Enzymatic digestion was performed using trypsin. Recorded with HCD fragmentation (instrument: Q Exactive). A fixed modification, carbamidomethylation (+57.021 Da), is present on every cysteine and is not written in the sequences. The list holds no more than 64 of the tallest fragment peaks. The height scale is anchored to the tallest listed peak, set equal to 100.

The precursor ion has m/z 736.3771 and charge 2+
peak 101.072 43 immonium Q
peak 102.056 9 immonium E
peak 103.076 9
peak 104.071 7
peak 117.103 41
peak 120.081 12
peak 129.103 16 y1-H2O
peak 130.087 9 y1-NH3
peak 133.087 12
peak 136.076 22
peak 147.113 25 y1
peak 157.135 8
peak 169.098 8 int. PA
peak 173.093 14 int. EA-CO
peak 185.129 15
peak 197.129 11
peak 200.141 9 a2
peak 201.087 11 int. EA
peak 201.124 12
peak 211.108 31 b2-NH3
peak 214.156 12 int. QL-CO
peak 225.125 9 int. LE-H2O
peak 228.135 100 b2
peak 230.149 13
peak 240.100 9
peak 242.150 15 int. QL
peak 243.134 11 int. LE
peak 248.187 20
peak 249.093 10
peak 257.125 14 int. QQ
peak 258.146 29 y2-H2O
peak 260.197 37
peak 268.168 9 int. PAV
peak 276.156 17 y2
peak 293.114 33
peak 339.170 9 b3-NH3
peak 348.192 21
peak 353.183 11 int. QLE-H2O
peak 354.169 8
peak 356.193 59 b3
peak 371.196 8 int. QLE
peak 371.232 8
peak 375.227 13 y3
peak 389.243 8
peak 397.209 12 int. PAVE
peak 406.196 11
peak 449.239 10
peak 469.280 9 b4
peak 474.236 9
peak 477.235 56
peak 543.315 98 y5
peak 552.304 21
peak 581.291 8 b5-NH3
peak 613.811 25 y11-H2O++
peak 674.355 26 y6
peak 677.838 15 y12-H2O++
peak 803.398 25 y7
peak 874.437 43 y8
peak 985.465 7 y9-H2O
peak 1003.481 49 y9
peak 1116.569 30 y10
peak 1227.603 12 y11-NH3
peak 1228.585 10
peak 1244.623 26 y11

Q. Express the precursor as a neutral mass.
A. (m/z − 1.00728) × 2 = 1470.740 Da.

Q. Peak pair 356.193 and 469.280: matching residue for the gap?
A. Subtraction gives 113.087, which matches the residue mass of leucine or isoleucine (L/I) (113.084).

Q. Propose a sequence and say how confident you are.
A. VQQLEAEMPAVEK
Probability: 0.99

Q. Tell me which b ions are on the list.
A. b2, b3 and b4.

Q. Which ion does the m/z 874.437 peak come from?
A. At m/z 874.437 the ion is y8, which denotes the last 8 residues (AEMPAVEK), charge 1+.

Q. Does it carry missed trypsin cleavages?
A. Count: 0.